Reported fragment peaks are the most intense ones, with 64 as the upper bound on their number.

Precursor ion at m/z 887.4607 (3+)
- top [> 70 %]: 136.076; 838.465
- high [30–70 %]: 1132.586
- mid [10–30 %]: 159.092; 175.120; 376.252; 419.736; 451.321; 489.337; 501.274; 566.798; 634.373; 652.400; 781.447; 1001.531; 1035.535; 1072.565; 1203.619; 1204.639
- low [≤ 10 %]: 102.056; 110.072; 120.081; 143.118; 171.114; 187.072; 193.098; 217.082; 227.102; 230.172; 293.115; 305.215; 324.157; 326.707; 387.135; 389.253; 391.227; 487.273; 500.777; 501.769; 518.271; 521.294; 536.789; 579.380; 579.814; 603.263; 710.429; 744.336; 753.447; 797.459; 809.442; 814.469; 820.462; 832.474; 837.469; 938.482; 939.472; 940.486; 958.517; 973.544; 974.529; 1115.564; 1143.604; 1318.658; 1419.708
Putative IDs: {"[TMTpro]-TDLPTWSAAMDAGLESMQK[TMTpro]": "90%"}
Mods: a TMTpro tag on the N-terminus and a TMTpro tag on K19; Molecular formula: C103[13C]14H188N24[15N]4O37S2; Error: +4.5 ppm; Protein match: Triokinase/FMN cyclase (Tkfc, Q8VC30); Residues: 466-484; Neutral mass: 2659.360 Da; Stretches of unproven order: T1-D2, P4-T5, W6-E15
Peak labels: y1 (451.321); y2 (579.380); y3 (710.429); y4 (797.459); b2 (521.294); b3 (634.373); b5 (832.474); b5-H2O (814.469); imm. E (102.056); imm. W (159.092); cleaved tag (305.215)

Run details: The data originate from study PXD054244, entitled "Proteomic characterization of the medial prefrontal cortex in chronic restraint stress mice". The sample derives from Mus musculus. Recorded for this sample: material: medial prefrontal cortex. Proteolysis was carried out with trypsin. Instrument = Orbitrap Fusion Lumos.